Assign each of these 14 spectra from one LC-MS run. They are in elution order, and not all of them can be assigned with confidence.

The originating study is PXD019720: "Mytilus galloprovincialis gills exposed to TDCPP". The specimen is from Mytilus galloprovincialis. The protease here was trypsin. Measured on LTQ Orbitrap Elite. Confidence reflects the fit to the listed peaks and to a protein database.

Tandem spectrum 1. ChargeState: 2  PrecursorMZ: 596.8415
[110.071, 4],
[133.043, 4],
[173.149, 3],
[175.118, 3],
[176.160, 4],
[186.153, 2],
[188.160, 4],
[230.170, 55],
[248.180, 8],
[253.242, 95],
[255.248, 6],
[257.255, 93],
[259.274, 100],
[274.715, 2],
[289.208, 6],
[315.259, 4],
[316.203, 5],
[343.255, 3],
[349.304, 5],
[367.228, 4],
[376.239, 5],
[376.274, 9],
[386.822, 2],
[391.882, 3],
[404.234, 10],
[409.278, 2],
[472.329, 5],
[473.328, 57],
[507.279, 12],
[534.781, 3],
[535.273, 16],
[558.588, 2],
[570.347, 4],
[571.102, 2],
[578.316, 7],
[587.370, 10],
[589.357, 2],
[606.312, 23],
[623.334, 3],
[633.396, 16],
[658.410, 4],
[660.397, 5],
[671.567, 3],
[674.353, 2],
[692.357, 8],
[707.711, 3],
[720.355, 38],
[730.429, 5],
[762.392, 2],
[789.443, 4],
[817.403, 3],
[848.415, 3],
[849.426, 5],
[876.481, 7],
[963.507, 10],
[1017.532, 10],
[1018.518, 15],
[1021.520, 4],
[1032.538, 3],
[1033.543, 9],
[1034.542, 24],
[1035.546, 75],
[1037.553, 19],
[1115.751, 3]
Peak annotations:
mz,ion
230.170,tag ion
289.208,a1
376.239,a2
376.274,y1
404.234,b2
473.328,y2
507.279,a3
535.273,b3
570.347,y3-NH3
578.316,a4
587.370,y3
606.312,b4
658.410,y4
692.357,a5
720.355,b5
789.443,y5
817.403,b6
876.481,y6
Candidate sequences: {"[TMT6plex]-SSMANPK[TMT6plex]": "99%"}
Precursor error: -0.2 ppm; Bond coverage: 6 of 6; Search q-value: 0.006; Stretches of unproven order: none

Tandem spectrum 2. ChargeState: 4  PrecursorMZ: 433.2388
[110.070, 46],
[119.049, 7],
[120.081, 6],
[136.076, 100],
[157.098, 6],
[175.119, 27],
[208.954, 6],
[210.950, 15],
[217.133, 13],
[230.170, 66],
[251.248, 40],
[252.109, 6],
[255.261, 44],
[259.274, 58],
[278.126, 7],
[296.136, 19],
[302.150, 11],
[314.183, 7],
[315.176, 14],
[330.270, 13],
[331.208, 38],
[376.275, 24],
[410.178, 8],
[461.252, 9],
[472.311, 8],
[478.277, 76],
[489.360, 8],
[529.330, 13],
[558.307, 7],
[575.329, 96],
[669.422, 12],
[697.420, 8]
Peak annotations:
mz,ion
110.070,imm. H
120.081,imm. F
136.076,imm. Y
157.098,int. GV
175.119,y1
230.170,tag ion
252.109,int. HN
278.126,b3-H2O
296.136,b3
302.150,int. PFG
314.183,y3-NH3
331.208,y3
410.178,b4
472.311,int. NK[TMT6plex]
478.277,y4
529.330,int. NK[TMT6plex]G
558.307,y5-NH3
575.329,y5
Candidate sequences: {"SAHNK[TMT6plex]GPAYPFGVR": "99%"}
Precursor error: -0.1 ppm; Bond coverage: 6 of 13; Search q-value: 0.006; Stretches of unproven order: S1-H3, K5-Y9, G12-V13

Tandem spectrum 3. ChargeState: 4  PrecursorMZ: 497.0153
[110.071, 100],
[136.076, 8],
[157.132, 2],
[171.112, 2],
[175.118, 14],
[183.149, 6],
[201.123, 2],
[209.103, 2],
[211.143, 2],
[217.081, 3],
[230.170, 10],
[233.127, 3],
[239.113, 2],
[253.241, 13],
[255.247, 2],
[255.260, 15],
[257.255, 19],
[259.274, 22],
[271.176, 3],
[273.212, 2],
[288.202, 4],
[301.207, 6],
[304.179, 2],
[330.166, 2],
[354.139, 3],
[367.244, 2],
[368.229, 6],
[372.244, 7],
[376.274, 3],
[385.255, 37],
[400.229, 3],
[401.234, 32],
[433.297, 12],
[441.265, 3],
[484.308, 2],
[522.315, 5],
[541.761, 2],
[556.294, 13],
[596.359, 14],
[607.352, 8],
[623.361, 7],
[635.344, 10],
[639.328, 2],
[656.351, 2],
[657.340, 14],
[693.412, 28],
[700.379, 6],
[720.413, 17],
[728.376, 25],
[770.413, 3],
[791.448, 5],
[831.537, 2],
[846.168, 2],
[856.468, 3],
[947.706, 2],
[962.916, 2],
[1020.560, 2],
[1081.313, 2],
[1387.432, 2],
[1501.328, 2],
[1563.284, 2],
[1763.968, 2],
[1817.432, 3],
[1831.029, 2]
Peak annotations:
mz,ion
110.071,imm. H
175.118,y1
183.149,int. PI-CO
209.103,int. AH
211.143,int. PI
217.081,int. DT
230.170,tag ion
239.113,int. HT
271.176,y2-NH3
273.212,a1
288.202,y2
301.207,b1
330.166,int. TDL
354.139,int. HTD
367.244,y3-H2O
368.229,y3-NH3
372.244,b2
385.255,y3
441.265,b3
522.315,y4
556.294,b4
623.361,y5
639.328,b5-H2O
657.340,b5
700.379,a6
720.413,y6
728.376,b6
791.448,y7
Candidate sequences: {"[TMT6plex]-AAS[Dehydrated]DTAHTDLAPTHPIR": "85%"}
Precursor error: -0.4 ppm; Bond coverage: 13 of 16; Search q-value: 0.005; Stretches of unproven order: H7-L10

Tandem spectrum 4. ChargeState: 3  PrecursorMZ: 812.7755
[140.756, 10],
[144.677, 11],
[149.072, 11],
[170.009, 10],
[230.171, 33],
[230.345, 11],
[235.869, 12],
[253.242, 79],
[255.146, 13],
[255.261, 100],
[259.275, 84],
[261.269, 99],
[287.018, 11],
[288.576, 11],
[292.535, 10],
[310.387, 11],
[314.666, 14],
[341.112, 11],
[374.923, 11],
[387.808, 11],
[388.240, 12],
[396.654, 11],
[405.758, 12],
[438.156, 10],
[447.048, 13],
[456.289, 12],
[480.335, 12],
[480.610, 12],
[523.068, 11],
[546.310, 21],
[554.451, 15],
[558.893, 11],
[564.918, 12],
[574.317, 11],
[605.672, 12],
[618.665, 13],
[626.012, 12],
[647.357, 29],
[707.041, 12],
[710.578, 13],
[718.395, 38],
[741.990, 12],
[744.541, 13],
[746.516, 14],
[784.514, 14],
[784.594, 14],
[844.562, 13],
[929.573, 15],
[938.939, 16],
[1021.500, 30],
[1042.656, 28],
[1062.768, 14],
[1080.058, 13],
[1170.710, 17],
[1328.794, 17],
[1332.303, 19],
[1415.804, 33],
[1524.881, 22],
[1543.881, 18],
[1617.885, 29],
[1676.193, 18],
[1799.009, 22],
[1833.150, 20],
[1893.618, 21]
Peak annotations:
mz,ion
230.171,tag ion
255.146,y2-NH3
388.240,b2
456.289,y6-H2O(2+)
546.310,b4
647.357,b5
718.395,b6
929.573,y6
1021.500,b9
1042.656,y7
1170.710,y8
1328.794,y10
1617.885,y13
Candidate sequences: {"[TMT6plex]-GTSATATSDSSAQLTK[TMT6plex]QAPR": "99%"}
Precursor error: +1.0 ppm; Bond coverage: 10 of 19; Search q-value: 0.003; Stretches of unproven order: G1-T2, S3-A4, S8-D9, S11-A12, T15-R20

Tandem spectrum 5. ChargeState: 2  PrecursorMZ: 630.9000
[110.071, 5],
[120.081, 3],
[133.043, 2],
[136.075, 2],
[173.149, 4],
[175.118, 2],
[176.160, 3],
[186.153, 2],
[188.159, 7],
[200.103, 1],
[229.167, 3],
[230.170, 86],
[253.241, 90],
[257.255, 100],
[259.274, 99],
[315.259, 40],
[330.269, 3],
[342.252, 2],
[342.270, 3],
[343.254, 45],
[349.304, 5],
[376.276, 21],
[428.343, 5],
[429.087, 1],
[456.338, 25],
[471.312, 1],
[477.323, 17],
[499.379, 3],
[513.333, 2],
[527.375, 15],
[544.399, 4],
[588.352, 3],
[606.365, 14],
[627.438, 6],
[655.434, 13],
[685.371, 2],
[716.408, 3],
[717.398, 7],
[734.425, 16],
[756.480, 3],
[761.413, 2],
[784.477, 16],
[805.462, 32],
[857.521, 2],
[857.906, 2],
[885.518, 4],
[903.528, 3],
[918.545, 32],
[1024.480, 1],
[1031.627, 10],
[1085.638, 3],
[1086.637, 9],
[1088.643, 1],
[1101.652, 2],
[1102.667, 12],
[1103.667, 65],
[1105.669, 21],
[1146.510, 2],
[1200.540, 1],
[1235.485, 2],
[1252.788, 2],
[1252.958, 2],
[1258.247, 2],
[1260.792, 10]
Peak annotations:
mz,ion
230.170,tag ion
315.259,a1
343.254,b1
376.276,y1
428.343,a2
456.338,b2
477.323,y2
499.379,a3
527.375,b3
588.352,y3-H2O
606.365,y3
627.438,a4
655.434,b4
716.408,y4-H2O
717.398,y4-NH3
734.425,y4
756.480,a5
784.477,b5
805.462,y5
885.518,b6
918.545,y6
1260.792,p
Candidate sequences: {"[TMT6plex]-LLAQQ[Deamidated]TK[TMT6plex]": "99%"}
Precursor error: -0.0 ppm; Bond coverage: 6 of 6; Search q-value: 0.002; Stretches of unproven order: none

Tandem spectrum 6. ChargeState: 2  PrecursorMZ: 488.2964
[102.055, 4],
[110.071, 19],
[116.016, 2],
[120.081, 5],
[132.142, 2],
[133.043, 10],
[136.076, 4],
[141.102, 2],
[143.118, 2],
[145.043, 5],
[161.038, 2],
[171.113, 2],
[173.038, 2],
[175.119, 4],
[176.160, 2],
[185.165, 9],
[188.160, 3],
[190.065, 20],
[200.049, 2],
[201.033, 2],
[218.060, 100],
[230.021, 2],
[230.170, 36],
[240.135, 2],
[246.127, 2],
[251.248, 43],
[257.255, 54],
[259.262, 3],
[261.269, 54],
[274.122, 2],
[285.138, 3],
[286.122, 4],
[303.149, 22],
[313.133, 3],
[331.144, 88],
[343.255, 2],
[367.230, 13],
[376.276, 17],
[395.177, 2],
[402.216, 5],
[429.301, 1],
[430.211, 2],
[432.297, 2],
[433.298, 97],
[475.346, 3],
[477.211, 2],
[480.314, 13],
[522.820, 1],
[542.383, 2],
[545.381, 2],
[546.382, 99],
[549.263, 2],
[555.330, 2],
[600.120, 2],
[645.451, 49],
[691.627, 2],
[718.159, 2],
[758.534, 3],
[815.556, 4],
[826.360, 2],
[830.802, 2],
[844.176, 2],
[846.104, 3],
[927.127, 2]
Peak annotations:
mz,ion
133.043,a1
143.118,int. GL-CO
171.113,int. GL
190.065,a2
200.049,b2-H2O
218.060,b2
230.170,tag ion
303.149,a3
313.133,b3-H2O
331.144,b3
376.276,y1
402.216,a4
430.211,b4
433.298,y2
546.382,y3
645.451,y4
758.534,y5
815.556,y6
Candidate sequences: {"C[Carbamidomethyl]GLVIGK[TMT6plex]": "99%"}
Precursor error: -0.3 ppm; Bond coverage: 6 of 6; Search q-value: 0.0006; Stretches of unproven order: none

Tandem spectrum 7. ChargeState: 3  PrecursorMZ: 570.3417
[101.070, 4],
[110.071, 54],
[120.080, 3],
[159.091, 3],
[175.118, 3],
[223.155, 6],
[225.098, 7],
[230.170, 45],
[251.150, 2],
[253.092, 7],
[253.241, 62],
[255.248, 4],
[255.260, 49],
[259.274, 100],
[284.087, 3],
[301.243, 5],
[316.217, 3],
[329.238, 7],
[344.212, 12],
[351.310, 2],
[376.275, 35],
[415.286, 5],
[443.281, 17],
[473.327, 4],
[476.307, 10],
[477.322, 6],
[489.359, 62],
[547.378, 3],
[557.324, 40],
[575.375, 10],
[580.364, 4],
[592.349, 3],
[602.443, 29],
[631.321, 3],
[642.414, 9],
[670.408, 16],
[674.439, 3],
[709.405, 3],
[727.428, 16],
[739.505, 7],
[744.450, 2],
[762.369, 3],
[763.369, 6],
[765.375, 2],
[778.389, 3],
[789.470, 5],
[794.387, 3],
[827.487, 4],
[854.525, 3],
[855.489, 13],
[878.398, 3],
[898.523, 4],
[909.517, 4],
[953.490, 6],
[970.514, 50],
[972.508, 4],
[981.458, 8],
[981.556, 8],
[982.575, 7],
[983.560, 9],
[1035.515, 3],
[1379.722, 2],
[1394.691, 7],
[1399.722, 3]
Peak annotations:
mz,ion
101.070,imm. Q
110.071,imm. H
223.155,int. HI-CO
225.098,int. N[Deamidated]H-CO
230.170,tag ion
251.150,int. HI
253.092,int. N[Deamidated]H
316.217,a1
344.212,b1
376.275,y1
415.286,a2
443.281,b2
489.359,y2
557.324,b3
602.443,y3
642.414,a4
670.408,b4
727.428,b5
739.505,y4
827.487,a6
854.525,y5
855.489,b6
953.490,b7-NH3
970.514,b7
Candidate sequences: {"[TMT6plex]-NVNLGQN[Deamidated]HILK[TMT6plex]": "99%"}
Precursor error: -0.3 ppm; Bond coverage: 10 of 10; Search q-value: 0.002; Stretches of unproven order: none

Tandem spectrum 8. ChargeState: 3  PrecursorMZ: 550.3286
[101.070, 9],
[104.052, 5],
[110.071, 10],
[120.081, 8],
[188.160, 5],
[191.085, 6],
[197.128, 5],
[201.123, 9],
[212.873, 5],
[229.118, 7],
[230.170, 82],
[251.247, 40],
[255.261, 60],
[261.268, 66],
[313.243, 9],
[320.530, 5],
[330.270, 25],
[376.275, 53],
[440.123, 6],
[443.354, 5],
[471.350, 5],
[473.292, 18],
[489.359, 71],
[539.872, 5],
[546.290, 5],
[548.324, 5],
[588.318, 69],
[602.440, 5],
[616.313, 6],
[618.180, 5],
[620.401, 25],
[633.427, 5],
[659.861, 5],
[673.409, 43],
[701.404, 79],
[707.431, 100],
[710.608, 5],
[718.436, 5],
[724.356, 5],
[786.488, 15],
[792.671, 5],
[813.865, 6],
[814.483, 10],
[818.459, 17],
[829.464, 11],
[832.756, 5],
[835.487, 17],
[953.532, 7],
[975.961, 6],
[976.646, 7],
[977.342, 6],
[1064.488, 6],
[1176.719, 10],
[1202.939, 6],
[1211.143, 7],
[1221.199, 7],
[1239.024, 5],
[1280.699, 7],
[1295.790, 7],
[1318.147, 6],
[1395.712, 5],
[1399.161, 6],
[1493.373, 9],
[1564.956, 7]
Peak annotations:
mz,ion
101.070,imm. Q
104.052,imm. M
201.123,a2
229.118,b2
230.170,tag ion
376.275,y1
471.350,y2-H2O
489.359,y2
588.318,int. DDK[TMT6plex]
620.401,y3
673.409,a4
701.404,b4
707.431,y4
786.488,a5
814.483,b5
818.459,y5-NH3
835.487,y5
Candidate sequences: {"IDDK[TMT6plex]IQSMLK[TMT6plex]": "99%"}
Precursor error: +0.3 ppm; Bond coverage: 7 of 9; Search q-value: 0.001; Stretches of unproven order: I1-D2, D3-K4

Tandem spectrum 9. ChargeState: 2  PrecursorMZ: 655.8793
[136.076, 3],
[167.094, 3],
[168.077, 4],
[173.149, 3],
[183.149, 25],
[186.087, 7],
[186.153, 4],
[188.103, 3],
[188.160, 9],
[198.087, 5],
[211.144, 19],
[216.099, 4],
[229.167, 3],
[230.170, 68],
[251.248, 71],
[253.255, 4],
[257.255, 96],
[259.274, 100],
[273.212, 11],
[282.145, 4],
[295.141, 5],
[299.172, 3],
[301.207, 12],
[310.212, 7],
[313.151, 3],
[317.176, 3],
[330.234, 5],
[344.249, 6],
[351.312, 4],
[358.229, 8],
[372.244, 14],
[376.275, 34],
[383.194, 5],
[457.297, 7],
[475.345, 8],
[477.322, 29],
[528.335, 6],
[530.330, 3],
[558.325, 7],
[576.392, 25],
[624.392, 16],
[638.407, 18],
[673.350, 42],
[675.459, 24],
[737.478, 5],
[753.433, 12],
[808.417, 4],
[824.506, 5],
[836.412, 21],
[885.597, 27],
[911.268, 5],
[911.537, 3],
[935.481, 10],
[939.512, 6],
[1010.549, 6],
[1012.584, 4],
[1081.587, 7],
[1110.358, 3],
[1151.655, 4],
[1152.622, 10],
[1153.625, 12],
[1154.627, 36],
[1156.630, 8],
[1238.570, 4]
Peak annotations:
mz,ion
168.077,b2-H2O
186.087,b2
230.170,tag ion
282.145,b3-NH3
299.172,b3
376.275,y1
383.194,b4-NH3
477.322,y2
624.392,y3
737.478,y4
824.506,y5
911.537,y6
935.481,b9
1012.584,y7
Candidate sequences: {"QGLTSSLFTK[TMT6plex]": "90%"}
Precursor error: -0.3 ppm; Bond coverage: 8 of 9; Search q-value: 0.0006; Stretches of unproven order: Q1-G2

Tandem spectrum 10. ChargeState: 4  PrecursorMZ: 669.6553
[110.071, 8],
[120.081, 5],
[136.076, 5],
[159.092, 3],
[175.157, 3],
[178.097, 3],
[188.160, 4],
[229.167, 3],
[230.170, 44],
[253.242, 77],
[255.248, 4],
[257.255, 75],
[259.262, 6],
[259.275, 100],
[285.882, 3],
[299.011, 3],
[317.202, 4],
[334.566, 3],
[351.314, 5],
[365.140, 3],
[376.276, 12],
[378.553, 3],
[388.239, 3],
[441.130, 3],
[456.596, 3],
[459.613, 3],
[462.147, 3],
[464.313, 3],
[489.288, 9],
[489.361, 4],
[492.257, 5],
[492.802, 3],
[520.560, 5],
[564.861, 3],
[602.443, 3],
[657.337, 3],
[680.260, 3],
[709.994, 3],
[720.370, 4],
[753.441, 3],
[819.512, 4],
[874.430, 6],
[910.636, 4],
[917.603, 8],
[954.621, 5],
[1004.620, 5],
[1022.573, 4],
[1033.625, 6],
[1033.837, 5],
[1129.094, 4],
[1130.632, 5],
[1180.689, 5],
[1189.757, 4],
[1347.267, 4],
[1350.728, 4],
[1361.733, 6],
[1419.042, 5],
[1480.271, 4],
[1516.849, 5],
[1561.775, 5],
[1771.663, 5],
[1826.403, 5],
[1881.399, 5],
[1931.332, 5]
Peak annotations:
mz,ion
230.170,tag ion
317.202,b1
376.276,y1
388.239,b2
489.288,b3
489.361,y2
602.443,y3
1189.757,y6
1516.849,y9
Candidate sequences: {"[TMT6plex]-SATISLK[TMT6plex]PDDN[Deamidated]DK[TMT6plex]ILK[TMT6plex]": "45%"}

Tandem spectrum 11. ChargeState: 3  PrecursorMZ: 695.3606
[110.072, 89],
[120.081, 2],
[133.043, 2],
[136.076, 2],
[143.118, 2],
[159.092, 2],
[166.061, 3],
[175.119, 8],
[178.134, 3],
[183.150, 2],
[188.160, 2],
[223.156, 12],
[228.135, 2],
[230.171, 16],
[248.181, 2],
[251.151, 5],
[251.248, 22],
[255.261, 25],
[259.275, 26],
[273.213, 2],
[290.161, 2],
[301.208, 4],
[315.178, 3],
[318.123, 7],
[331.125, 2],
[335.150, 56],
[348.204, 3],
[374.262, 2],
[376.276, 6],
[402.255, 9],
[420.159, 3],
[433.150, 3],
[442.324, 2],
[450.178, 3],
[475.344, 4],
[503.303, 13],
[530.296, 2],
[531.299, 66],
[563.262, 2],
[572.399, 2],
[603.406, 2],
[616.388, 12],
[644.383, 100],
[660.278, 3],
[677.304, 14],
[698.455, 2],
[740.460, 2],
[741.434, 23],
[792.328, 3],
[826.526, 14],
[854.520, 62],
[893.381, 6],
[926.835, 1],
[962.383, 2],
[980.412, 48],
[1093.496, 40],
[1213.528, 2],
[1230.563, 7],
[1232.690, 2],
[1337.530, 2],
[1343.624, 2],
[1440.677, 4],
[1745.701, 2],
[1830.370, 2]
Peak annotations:
mz,ion
110.072,imm. H
133.043,imm. C(cam)
175.119,y1
223.156,int. LH-CO
228.135,int. NL
230.171,tag ion
251.151,int. LH
273.213,a1
301.208,b1
318.123,y2-NH3
331.125,int. TDN
335.150,y2
348.204,int. PLH
374.262,a2
402.255,b2
433.150,y3-NH3
450.178,y3
503.303,a3
531.299,b3
563.262,y4
616.388,a4
644.383,b4
660.278,y5-NH3
677.304,y5
741.434,b5
792.328,y6
826.526,a6
854.520,b6
893.381,y7
980.412,y8
1093.496,y9
1213.528,y10-NH3
1230.563,y10
Candidate sequences: {"[TMT6plex]-ATEIPLHISTDNLN[Deamidated]C[Carbamidomethyl]R": "99%"}
Precursor error: +1.4 ppm; Bond coverage: 15 of 15; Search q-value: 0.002; Stretches of unproven order: none

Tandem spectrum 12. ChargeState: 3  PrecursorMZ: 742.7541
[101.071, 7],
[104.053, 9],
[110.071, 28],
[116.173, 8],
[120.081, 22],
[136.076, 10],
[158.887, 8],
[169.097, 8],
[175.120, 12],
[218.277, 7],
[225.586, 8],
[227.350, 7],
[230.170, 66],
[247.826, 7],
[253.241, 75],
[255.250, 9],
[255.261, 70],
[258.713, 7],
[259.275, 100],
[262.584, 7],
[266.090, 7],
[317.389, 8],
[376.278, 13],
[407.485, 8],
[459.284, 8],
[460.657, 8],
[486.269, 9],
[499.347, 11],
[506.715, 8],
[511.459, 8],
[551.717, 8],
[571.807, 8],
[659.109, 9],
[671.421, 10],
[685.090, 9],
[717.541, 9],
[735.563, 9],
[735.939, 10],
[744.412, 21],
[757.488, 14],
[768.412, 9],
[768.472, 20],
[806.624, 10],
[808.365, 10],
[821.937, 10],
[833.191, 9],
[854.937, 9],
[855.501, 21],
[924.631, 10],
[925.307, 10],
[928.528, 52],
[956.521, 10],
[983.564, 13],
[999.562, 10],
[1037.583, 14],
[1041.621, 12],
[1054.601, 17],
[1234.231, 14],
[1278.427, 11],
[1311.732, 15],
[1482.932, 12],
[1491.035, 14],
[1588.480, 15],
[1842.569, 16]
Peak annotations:
mz,ion
101.071,imm. Q
104.053,imm. M
175.120,y1
230.170,tag ion
671.421,b4
768.472,y7
855.501,y8
928.528,b7
983.564,y9
1037.583,y10-NH3
1041.621,b8
1054.601,y10
Candidate sequences: {"ALK[TMT6plex]EAADIMAQSPAAIQLR": "90%"}
Precursor error: -0.0 ppm; Bond coverage: 8 of 18; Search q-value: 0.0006; Stretches of unproven order: A1-E4, A5-D7, P13-L18

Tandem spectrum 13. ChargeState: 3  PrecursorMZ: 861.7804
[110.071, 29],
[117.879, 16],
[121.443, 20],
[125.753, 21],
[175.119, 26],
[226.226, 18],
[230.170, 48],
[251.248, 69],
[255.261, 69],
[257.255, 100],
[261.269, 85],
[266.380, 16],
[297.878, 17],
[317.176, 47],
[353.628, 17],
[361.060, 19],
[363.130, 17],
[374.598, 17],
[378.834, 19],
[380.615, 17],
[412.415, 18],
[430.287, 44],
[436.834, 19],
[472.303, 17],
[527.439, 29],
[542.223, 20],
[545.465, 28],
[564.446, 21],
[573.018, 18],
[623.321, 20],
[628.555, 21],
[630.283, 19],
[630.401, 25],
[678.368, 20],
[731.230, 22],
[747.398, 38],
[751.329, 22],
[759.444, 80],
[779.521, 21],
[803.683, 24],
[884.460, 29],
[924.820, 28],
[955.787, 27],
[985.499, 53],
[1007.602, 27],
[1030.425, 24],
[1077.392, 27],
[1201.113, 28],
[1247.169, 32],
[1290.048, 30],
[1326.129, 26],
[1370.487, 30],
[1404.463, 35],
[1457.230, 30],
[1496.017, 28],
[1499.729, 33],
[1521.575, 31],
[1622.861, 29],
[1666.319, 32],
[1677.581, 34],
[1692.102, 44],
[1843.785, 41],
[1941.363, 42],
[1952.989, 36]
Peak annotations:
mz,ion
110.071,imm. H
175.119,y1
230.170,tag ion
430.287,b2
630.401,b4
747.398,y7
759.444,b5
884.460,y8
985.499,y9
1499.729,b12
Candidate sequences: {"[TMT6plex]-LSVTEPIN[Deamidated]GWGDVTHDSIGTVR": "85%"}
Precursor error: +0.6 ppm; Bond coverage: 8 of 21; Stretches of unproven order: L1-S2, V3-T4, P6-D12, D16-V21

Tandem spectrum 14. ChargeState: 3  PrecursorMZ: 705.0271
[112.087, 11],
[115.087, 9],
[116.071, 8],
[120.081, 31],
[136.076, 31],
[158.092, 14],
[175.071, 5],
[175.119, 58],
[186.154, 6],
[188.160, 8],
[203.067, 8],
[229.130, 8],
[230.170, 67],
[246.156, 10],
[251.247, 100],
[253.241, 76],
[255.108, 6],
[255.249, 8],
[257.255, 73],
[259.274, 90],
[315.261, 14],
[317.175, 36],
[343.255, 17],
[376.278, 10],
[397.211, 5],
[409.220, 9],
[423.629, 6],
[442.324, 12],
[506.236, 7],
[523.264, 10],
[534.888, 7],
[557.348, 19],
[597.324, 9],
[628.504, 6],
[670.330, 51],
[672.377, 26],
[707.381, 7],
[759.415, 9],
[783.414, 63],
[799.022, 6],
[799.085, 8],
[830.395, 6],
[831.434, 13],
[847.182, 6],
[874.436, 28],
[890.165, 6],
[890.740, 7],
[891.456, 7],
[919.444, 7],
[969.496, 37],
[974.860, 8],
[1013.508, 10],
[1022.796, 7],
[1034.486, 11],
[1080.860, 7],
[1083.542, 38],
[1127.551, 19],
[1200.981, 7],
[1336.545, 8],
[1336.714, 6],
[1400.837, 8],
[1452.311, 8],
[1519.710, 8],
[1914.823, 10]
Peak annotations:
mz,ion
112.087,imm. R-NH3
120.081,imm. F
136.076,imm. Y
158.092,y1-NH3
175.071,int. DS-CO
175.119,y1
203.067,int. DS
229.130,y2-NH3
230.170,tag ion
246.156,y2
315.261,a1
343.255,b1
409.220,y3
442.324,b2
506.236,y4-NH3
523.264,y4
557.348,b3
670.330,y5
672.377,b4
759.415,b5
783.414,y6
874.436,b6
969.496,y7
1013.508,b7-NH3
1083.542,y8
1127.551,b8-NH3
Candidate sequences: {"[TMT6plex]-LVDDSDRNWLFNYAR": "99%"}
Precursor error: +0.2 ppm; Bond coverage: 14 of 14; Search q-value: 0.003; Stretches of unproven order: none